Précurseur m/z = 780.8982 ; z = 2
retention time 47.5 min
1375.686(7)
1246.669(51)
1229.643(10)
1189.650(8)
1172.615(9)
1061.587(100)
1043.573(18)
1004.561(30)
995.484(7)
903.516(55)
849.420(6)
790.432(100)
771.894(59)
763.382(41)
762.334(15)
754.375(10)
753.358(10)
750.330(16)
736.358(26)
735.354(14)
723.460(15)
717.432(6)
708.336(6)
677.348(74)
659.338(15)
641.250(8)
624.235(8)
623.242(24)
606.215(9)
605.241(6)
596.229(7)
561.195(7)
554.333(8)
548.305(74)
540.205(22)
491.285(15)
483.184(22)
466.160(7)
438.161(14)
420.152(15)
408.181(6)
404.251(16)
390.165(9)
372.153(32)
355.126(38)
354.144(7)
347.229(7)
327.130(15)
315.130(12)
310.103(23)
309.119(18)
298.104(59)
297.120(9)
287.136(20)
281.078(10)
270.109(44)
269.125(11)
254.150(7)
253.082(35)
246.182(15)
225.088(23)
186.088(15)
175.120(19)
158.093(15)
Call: QE[Carbamidomethyl]GQGTIIEGSGTVK (0.55); or [Carbamidomethyl]-QEGQGTIIEGSGTVK (0.05); or other (0.40)
Localization is not certain.
Neutral mass: 1559.782 Da
Explained peaks (first sequence): 246.18 is y2; 347.23 is y3; 404.25 is y4; 491.29 is y5; 548.31 is y6; 677.35 is y7; 790.43 is y8; 903.52 is y9; 1004.56 is y10; 1061.59 is y11; 1189.65 is y12; 1246.67 is y13; 315.13 is b2; 372.15 is b3; 659.34 is y7-18; 1043.57 is y11-18; 1172.62 is y12-17; 1229.64 is y13-17; 297.12 is b2-18; 298.10 is b2-17; 354.14 is b3-18; 355.13 is b3-17; 483.18 is b4-17; 540.21 is b5-17; 641.25 is b6-17; 753.36 is b7-18; 995.48 is b9-18; 287.14 is a2; 771.89 is parent-18^2; 158.09 is int. GQ-28; 186.09 is int. GQ

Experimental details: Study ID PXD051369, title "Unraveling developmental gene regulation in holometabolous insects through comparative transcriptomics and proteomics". organism=Bombyx mori. The sample: material: whole animal; time: pupa, day 3 post-pupation; stage: pupa. Protease used: trypsin. Peptides were fragmented with HCD and the spectra were recorded on Orbitrap Exploris 480.